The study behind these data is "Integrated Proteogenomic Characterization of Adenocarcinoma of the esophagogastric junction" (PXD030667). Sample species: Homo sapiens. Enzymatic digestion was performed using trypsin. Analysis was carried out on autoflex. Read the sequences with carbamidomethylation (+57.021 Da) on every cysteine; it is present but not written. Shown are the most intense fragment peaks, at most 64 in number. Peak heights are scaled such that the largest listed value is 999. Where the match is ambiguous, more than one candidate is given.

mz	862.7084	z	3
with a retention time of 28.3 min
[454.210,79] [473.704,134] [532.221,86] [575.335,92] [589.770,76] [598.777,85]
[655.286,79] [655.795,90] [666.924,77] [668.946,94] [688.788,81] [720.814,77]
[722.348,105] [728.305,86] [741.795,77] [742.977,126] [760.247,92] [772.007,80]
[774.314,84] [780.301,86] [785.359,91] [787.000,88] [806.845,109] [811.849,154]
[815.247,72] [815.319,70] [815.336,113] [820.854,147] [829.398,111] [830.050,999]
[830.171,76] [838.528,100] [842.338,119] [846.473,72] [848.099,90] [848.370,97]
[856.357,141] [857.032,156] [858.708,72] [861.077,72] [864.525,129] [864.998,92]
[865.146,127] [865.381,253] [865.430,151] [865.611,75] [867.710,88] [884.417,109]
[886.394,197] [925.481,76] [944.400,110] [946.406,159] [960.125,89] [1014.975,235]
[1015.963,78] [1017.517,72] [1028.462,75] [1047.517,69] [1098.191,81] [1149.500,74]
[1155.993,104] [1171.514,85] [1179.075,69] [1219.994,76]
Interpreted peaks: 473.704 is y9++, 532.221 is y5-NH3+, 655.286 is b12++, 728.305 is b6+, 811.849 is b15-H2O++, 815.336 is b7+, 820.854 is b15++, 830.050 is precursor-H3PO4+++, 857.032 is precursor-NH3+++, 884.417 is b17-H3PO4++, 886.394 is y17++, 946.406 is y9+, 1014.975 is y20++, 1155.993 is b22++, 1171.514 is b23-H3PO4++
Interpretation: KS[Phospho]FDLGSPKPGDETTPQGDSADEK [moderate, 75%] or KSFDLGS[Phospho]PKPGDETTPQGDSADEK [very low, 15%]
Same sequence; the site is what is uncertain.
Measured neutral mass: 2585.103 Da